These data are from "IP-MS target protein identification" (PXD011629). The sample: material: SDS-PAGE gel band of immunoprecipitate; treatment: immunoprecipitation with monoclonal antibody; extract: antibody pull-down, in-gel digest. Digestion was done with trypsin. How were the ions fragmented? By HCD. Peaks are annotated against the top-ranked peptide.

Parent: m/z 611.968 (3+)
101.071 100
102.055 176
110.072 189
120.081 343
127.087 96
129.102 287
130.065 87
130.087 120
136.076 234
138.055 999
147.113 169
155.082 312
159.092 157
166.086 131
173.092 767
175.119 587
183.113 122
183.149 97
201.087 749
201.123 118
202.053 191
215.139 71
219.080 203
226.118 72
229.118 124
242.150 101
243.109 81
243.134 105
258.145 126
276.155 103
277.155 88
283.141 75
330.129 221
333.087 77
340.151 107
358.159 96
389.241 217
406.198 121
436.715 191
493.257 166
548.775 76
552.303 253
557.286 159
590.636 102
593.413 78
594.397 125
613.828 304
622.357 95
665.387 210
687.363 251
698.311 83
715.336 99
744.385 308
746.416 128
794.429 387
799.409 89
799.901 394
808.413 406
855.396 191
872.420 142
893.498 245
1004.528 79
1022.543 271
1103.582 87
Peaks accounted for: 175.119 [y(1)]; 808.413 [y(13)++]; 799.901 [y(13)-NH3++]; 120.081 [imm(F)]; 155.082 [b(2)-CH4SO]; 744.385 [y(12)++]; 613.828 [y(10)++]; 687.363 [y(11)++]; 330.129 [internal EAE]; 219.080 [b(2)]; 436.715 [y(7)++]; 855.396 [y(7)-NH3]; 102.055 [imm(E)]; 493.257 [y(8)++]; 557.286 [y(9)++]; 872.420 [y(7)]; 590.636 [precursor-CH4SO+++]; 101.071 [imm(Q)]; 799.409 [y(13)-H2O++]; 698.311 [internal PEAERD]; 548.775 [y(9)-NH3++]; 283.141 [b(3)-CH4SO]
Peptide: AM[+15.9949]QNFLQLPEAERDR - 99%
Elemental formula: C77H124N24O26S; Bonds covered: 8 of 14; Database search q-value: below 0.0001; Order taken from the database: A1-M2, P9-D14